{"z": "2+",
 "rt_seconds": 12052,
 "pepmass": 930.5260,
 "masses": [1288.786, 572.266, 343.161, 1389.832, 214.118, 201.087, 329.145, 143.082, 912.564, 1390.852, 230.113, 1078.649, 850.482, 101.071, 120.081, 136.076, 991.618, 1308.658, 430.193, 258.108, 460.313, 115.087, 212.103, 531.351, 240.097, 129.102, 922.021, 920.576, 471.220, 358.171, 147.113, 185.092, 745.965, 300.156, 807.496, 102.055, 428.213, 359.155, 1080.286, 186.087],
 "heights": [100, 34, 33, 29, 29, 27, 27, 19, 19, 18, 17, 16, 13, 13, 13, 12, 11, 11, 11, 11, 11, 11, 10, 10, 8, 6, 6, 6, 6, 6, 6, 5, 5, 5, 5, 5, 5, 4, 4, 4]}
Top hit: [Carbamyl]-VAEQTPLSALYLASLIK
ID confidence: 99%
Close rivals: none in contention
Formula: C85H142N20O26; Error: -1.6 ppm; Matched intensity: 84%; Protein match: Aldehyde dehydrogenase X, mitochondrial (ALDH1B1, P30837)
Ion assignments:
* 147.113 = y1
* 460.313 = y4
* 531.351 = y5
* 807.496 = y7
* 920.576 = y8
* 991.618 = y9
* 1078.649 = y10
* 1288.786 = y12
* 1389.832 = y13
* 143.082 = b1
* 214.118 = b2
* 343.161 = b3
* 471.220 = b4
* 572.266 = b5
* 129.102 = y1-H2O
* 850.482 = y16-H2O++
* 115.087 = a1
* 922.021 = parent-NH3++
* 201.087 = int AE
* 212.103 = int QT-H2O
* 230.113 = int QT
* 240.097 = int EQ-H2O
* 258.108 = int EQ
* 329.145 = int AEQ
* 359.155 = int EQT
* 430.193 = int AEQT
* 101.071 = imm Q
* 102.055 = imm E
* 136.076 = imm Y

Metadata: The sample was prepared from Homo sapiens. Sample conditions: material: cells; strain: 143B.TK- and its rho0 derivative (mixed); method: SILAC labelling, Q Exactive; silac mix: rho0 cells versus parental 143B.TK- cells. Digestion protease: trypsin. Fragmentation method: HCD.